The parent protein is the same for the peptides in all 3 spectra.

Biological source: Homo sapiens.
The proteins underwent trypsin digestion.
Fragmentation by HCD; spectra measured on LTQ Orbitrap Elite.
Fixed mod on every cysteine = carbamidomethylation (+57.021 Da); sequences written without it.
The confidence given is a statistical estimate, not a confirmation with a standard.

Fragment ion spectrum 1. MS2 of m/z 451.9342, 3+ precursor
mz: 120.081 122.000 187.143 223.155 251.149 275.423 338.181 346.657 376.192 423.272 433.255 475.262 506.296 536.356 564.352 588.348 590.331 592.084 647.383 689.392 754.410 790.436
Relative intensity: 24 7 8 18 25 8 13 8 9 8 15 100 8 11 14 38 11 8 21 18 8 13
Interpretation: HLSLLTTLSNRV 99%
Marked peaks: 223.16 a2, 251.15 b2, 338.18 b3, 433.26 b4-18, 475.26 y4, 536.36 a5, 564.35 b5, 588.35 y5, 647.38 b6-18, 689.39 y6, 790.44 y7

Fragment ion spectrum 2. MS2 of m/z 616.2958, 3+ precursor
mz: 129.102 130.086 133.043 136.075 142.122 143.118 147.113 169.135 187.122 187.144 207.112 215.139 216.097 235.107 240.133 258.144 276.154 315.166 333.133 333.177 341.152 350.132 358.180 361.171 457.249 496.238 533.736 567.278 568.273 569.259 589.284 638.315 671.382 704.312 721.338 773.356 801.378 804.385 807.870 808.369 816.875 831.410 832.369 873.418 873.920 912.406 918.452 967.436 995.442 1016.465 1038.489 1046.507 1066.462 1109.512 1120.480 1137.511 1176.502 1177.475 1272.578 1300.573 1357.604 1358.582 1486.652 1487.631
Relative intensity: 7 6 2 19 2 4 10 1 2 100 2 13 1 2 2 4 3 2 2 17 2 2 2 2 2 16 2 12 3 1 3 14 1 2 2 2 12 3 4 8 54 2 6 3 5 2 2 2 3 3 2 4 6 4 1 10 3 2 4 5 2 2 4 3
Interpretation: TLSNRVCSQYAAYGEK 99%
Marked peaks: 129.10 y1-18, 130.09 y1-17, 133.04 C(cam) immonium, 136.08 Y immonium, 147.11 y1, 187.14 a2, 207.11 int YA-28, 215.14 b2, 216.10 int SQ, 235.11 int YA, 258.14 y2-18, 276.15 y2, 315.17 y3-18, 333.18 y3, 350.13 int YGE, 358.18 int SNR, 457.25 int SNRV, 496.24 y4, 567.28 y5, 638.32 y6, 671.38 b6, 773.36 y13(2+), 801.38 y7, 807.87 y14-18(2+), 808.37 y14-17(2+), 816.88 y14(2+), 831.41 b7, 873.42 y15(2+), 873.92 y15(2+) 13C, 912.41 y8-17, 918.45 b8, 1016.47 y9, 1046.51 b9, 1176.50 y10

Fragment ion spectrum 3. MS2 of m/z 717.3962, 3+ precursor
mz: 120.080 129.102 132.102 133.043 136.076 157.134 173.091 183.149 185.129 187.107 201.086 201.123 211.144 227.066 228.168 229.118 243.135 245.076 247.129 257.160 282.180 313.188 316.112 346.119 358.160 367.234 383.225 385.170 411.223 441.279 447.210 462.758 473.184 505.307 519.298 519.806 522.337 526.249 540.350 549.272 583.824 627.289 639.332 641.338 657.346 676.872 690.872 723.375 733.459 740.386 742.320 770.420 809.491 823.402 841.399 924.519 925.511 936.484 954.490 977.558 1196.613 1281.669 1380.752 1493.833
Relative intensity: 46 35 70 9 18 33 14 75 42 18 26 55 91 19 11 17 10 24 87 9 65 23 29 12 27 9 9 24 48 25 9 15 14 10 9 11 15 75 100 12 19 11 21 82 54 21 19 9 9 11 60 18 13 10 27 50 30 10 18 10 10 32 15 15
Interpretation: LAQKVPTADLEDVLPLAEDI 90%
Marked peaks: 132.10 y1, 157.13 a2, 173.09 int TA, 183.15 int LP-28, 185.13 b2, 201.09 int AE, 211.14 int LP, 227.07 int ED-18, 228.17 int KV, 229.12 y2-18, 243.14 int LE, 245.08 int ED, 247.13 y2, 257.16 int QK, 282.18 int PLA, 313.19 b3, 316.11 int AED, 358.16 y3-18, 385.17 int PTAD, 411.22 int PLAE, 441.28 b4, 447.21 y4, 462.76 b9(2+), 519.30 b10(2+), 522.34 b5-18, 526.25 int PLAED, 540.35 b5, 583.82 b11(2+), 639.33 y6-18, 641.34 b12(2+), 657.35 y6, 690.87 b13(2+), 770.42 y7, 809.49 b8, 924.52 b9, 1281.67 b12, 1380.75 b13, 1493.83 b14

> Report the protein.
Vitamin D-binding protein (GC, P02774).

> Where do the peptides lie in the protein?
HLSLLTTLSNRV (208-219), TLSNRVCSQYAAYGEK (214-229), LAQKVPTADLEDVLPLAEDI (239-258).

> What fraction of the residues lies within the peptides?
42 of its 474 residues (9%).